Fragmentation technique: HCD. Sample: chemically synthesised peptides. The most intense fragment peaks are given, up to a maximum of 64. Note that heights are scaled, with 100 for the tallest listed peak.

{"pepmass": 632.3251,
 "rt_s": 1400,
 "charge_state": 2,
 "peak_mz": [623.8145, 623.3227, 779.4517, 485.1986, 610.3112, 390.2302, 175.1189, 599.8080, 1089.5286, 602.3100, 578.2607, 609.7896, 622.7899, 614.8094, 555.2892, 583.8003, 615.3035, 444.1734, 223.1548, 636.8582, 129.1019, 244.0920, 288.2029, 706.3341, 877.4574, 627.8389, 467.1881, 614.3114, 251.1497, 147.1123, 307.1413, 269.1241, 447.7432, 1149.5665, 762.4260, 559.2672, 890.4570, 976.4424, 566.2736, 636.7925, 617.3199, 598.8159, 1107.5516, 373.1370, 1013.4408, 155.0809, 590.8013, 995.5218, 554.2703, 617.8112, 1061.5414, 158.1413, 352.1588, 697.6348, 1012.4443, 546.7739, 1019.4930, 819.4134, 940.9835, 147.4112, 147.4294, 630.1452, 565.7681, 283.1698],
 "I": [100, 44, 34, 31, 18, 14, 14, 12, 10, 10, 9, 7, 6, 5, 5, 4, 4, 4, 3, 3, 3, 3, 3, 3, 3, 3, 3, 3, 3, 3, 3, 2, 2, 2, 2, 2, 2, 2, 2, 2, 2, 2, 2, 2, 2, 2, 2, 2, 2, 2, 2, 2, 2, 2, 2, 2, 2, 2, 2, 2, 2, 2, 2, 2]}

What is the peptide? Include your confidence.
PGNTDFSTRIR
Match probability: 99%

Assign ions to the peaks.
155.0809 (b2), 175.1189 (y1), 269.1241 (b3), 288.2029 (y2), 352.1588 (b4-H2O), 390.2302 (y6^2+), 447.7432 (y7^2+), 467.1881 (b5-H2O), 485.1986 (b5), 546.7739 (y9-NH3^2+), 555.2892 (y9^2+), 583.8003 (y10^2+), 623.3227 (precursor-H2O^2+), 623.8145 (precursor-NH3^2+), 762.4260 (y6-NH3), 779.4517 (y6), 877.4574 (y7-NH3), 976.4424 (b9), 995.5218 (y8), 1061.5414 (a10), 1089.5286 (b10), 1149.5665 (y10-NH3)

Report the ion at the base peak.
The ion at m/z 623.8145 is precursor-NH3^2+, corresponding to the whole peptide after loss of ammonia.